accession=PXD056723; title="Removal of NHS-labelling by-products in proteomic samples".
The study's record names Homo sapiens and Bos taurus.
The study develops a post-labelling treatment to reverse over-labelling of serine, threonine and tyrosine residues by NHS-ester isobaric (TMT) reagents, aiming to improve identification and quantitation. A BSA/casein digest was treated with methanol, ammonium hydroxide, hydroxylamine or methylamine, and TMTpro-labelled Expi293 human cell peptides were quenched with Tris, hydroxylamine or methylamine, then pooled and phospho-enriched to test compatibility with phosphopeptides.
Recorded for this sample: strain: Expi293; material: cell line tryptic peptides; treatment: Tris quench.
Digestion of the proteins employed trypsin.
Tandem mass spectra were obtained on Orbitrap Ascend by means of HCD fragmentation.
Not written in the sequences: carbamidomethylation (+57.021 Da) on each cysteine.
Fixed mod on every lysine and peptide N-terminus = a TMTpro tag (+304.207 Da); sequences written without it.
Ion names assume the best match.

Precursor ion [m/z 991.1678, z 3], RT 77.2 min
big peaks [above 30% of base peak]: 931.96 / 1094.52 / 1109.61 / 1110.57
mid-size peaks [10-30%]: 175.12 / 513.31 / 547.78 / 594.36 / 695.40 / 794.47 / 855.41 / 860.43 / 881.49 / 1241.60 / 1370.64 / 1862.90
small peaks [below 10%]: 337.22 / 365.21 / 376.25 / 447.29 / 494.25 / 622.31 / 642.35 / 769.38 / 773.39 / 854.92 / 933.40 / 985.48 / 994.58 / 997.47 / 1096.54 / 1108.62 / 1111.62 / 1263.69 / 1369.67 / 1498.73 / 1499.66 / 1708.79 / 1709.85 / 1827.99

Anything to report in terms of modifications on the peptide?
No.

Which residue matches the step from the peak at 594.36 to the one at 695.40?
Observed difference: 101.04. Matching residue: threonine (T). Residue mass: 101.05.

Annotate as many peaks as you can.
y1 +R	175.12
y4 +PQL	513.31
y5 +E	642.35
y6 +M	773.39
y7 +S	860.43
y8 +H	997.47
y9 +P	1094.52
y9++	547.78
y10 +F	1241.60
y11 +Q	1369.67
y12 +E	1498.73
y14++ +PL	854.92
y16 +PG	1862.90
y16++	931.96
b1 +A	376.25
b2 +A	447.29
b3 +F	594.36
b4 +T	695.40
b5 +V	794.47
b6 +S	881.49
b7 +L	994.58
b8 +D	1109.61
b10 +PG	1263.69
prec-NH3+++	985.48
int PGPLEQ	622.31

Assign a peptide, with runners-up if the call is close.
AAFTVSLDPGPLEQFPHSMEPQLR
Confidence in the match: 99%

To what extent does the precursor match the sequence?
Using the theoretical m/z of 991.1817, one obtains an error of -14.1 ppm.